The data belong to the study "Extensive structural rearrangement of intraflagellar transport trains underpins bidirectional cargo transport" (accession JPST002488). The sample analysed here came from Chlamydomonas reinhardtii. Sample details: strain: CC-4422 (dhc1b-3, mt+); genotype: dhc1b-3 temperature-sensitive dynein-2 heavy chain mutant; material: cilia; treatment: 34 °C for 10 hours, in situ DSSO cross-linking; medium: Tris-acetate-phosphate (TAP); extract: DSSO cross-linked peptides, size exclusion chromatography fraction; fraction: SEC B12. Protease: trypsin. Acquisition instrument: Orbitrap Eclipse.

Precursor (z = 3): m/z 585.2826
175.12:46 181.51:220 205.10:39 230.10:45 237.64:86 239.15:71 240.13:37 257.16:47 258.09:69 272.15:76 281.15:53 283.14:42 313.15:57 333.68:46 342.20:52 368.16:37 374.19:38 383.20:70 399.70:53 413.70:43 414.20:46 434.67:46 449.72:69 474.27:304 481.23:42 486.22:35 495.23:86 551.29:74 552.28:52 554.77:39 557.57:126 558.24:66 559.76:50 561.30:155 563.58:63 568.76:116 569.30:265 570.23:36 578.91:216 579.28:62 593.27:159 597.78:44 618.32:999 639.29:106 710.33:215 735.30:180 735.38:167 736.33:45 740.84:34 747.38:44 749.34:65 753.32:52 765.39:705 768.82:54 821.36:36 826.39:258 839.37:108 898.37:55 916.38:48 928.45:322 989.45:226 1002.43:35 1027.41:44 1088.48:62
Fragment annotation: 175.12 = y1, 474.27 = y4, 237.64 = y4++, 561.30 = y5, 281.15 = y5++, 618.32 = y6, 765.39 = y7, 383.20 = y7++, 928.45 = y8, 1088.48 = y9, 593.27 = y10++, 749.34 = y14++, 257.16 = b2, 569.30 = b6, 333.68 = b7++, 826.39 = b8, 413.70 = b8++, 989.45 = b9, 495.23 = b9++, 568.76 = b10++, 272.15 = y5-H2O++, 747.38 = y7-H2O, 374.19 = y7-H2O++, 239.15 = b2-H2O, 240.13 = b2-NH3, 551.29 = b6-H2O, 552.28 = b6-NH3, 486.22 = b9-H2O++, 559.76 = b10-H2O++, 579.28 = precursor-H2O+++, 205.10 = int FG, 230.10 = int PC[+57.0215]-CO, 258.09 = int PC[+57.0215], 313.15 = int PAGS, 570.23 = int PAGSPC[+57.0215]
Proposed peptide: KQPAGSPC[+57.0215]YFGSPTTR
Assignment confidence: 99%
PTMs: carbamidomethylation on C8 | Chemical formula: C76H116N22O24S | Calculated monoisotopic mass: 1752.8254 Da | Precursor error: +0.4 ppm | Bond coverage: 9 of 15 | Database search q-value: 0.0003 | Protein match: Pherophorin domain-containing protein (CHLRE_02g094450v5, A0A2K3E1H8) | Protein's organism: Chlamydomonas reinhardtii | Precursor neutral mass: 1752.826 Da